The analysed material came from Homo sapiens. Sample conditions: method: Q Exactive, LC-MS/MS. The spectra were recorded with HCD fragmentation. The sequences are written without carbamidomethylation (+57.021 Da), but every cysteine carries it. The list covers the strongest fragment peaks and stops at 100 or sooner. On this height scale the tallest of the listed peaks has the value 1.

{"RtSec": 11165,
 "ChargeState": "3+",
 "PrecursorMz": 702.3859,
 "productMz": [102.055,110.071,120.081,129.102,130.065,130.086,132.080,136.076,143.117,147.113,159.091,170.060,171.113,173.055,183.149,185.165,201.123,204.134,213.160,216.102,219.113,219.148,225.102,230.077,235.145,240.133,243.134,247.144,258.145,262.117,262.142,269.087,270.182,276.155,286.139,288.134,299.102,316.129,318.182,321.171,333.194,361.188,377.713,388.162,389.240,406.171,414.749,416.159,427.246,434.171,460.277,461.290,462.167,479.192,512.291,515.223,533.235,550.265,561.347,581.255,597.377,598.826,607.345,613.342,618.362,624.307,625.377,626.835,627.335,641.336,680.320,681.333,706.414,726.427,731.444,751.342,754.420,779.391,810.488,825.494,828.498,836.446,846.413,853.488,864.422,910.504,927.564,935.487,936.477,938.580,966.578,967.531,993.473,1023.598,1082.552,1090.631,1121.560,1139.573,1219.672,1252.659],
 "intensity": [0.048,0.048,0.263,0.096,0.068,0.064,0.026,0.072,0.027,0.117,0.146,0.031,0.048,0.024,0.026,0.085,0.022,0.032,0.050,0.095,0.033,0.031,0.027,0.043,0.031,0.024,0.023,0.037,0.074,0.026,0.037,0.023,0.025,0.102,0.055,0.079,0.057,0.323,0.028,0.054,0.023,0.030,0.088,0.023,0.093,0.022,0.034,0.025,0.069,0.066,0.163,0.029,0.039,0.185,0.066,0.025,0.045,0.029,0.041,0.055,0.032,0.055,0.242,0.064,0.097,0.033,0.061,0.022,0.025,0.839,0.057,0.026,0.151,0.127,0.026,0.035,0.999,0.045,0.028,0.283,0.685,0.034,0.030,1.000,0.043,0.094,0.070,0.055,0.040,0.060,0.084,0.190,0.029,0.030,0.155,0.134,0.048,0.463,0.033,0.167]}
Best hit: RLNAGEIVIGDGGFVFALEK, probability 99%
Chemical formula: C96H153N25O28
Protein: Betaine--homocysteine S-methyltransferase 1 (BHMT, Q93088)
Residues whose order the peaks leave open: R1-G5
Peak annotations:
E immonium: 102.055
F immonium: 120.081
y1-H2O+: 129.102
y1-NH3+: 130.086
int(IG-CO): 143.117
y1+: 147.113
int(IG): 171.113
int(GD): 173.055
int(IV-CO): 185.165
int(IV): 213.160
int(FA): 219.113
int(FV-CO): 219.148
int(GDG): 230.077
int(EI): 243.134
int(FV): 247.144
y2-H2O+: 258.145
int(GGF): 262.117
int(VIG): 270.182
y2+: 276.155
int(IGD): 286.139
int(VFA): 318.182
b6++: 321.171
int(GGFV): 361.188
b7++: 377.713
y3+: 389.240
b8++: 427.246
y4+: 460.277
b5+: 512.291
y5+: 607.345
a6+: 613.342
b6-NH3+: 624.307
b13++: 626.835
b13++ isotope: 627.335
b6+: 641.336
y6+: 706.414
a7+: 726.427
b7+: 754.420
a8+: 825.494
b8+: 853.488
y8+: 910.504
a9+: 938.580
b9+: 966.578
y9+: 967.531
b10+: 1023.598
y10+: 1082.552
y11-H2O+: 1121.560
y11+: 1139.573
b13+: 1252.659